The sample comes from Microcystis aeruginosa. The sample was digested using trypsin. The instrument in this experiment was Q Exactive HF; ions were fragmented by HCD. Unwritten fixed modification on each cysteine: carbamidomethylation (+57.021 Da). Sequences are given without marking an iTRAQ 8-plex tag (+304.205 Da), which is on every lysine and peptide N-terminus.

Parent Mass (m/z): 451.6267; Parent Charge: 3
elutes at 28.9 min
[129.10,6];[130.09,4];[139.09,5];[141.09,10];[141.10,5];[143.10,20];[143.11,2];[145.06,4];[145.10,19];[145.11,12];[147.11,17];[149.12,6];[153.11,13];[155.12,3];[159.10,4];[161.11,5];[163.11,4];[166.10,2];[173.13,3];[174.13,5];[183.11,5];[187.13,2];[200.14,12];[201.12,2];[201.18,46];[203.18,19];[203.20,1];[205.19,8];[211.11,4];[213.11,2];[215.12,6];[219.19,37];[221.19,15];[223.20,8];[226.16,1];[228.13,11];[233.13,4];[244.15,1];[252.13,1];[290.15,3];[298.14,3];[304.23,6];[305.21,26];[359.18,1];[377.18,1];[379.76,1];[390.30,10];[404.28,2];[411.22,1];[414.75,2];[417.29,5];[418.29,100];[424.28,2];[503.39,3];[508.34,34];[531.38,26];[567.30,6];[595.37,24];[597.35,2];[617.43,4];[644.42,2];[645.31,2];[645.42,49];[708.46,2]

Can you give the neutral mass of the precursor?
Neutral mass = 3 × (m/z − 1.00728) = 1351.858 Da.

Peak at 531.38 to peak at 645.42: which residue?
The separation is 114.04, consistent with asparagine (N) at residue mass 114.04.

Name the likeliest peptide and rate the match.
LINLSGK
Confidence in the match: 98%
Other candidates: none

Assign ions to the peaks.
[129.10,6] [n/a];[130.09,4] [n/a];[139.09,5] [n/a];[141.09,10] [n/a];[141.10,5] [n/a];[143.10,20] [n/a];[143.11,2] [n/a];[145.06,4] [n/a];[145.10,19] [n/a];[145.11,12] [n/a];[147.11,17] [n/a];[149.12,6] [n/a];[153.11,13] [n/a];[155.12,3] [n/a];[159.10,4] [n/a];[161.11,5] [n/a];[163.11,4] [n/a];[166.10,2] [n/a];[173.13,3] [n/a];[174.13,5] [n/a];[183.11,5] [n/a];[187.13,2] [n/a];[200.14,12] [n/a];[201.12,2] [n/a];[201.18,46] [n/a];[203.18,19] [n/a];[203.20,1] [n/a];[205.19,8] [n/a];[211.11,4] [n/a];[213.11,2] [n/a];[215.12,6] [n/a];[219.19,37] [n/a];[221.19,15] [n/a];[223.20,8] [n/a];[226.16,1] [y1²⁺];[228.13,11] [n/a];[233.13,4] [n/a];[244.15,1] [n/a];[252.13,1] [n/a];[290.15,3] [n/a];[298.14,3] [n/a];[304.23,6] [n/a];[305.21,26] [tag ion];[359.18,1] [n/a];[377.18,1] [n/a];[379.76,1] [n/a];[390.30,10] [a1];[404.28,2] [n/a];[411.22,1] [n/a];[414.75,2] [n/a];[417.29,5] [n/a];[418.29,100] [b1];[424.28,2] [n/a];[503.39,3] [a2];[508.34,34] [y2];[531.38,26] [b2];[567.30,6] [n/a];[595.37,24] [y3];[597.35,2] [n/a];[617.43,4] [a3];[644.42,2] [n/a];[645.31,2] [n/a];[645.42,49] [b3];[708.46,2] [y4]